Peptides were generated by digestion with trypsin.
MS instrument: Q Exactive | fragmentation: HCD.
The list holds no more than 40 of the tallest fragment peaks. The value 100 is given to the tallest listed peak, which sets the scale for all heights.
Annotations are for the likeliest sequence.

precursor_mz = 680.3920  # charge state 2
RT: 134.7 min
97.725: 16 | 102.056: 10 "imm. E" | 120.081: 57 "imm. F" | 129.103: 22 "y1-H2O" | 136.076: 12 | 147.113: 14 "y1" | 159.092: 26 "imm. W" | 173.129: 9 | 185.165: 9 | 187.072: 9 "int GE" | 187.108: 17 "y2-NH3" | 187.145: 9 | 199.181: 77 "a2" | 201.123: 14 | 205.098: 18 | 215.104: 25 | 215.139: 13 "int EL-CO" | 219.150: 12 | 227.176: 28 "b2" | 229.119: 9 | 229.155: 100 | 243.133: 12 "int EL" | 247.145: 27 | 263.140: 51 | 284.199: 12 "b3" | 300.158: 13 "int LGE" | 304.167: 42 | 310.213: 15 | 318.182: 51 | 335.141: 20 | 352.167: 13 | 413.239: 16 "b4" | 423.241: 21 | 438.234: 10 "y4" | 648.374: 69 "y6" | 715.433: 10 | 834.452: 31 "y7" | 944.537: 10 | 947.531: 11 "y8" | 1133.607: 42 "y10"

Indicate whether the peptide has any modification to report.
The answer is no.

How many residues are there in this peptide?
12 residues.

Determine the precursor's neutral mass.
Take the m/z, subtract 1.00728, multiply what remains by 2, and you get 1358.769 Da.

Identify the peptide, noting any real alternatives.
{"ILGELWPLFSGK": 0.99}

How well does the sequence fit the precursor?
m/z calculated: 680.3872. Resulting error: +7.1 ppm.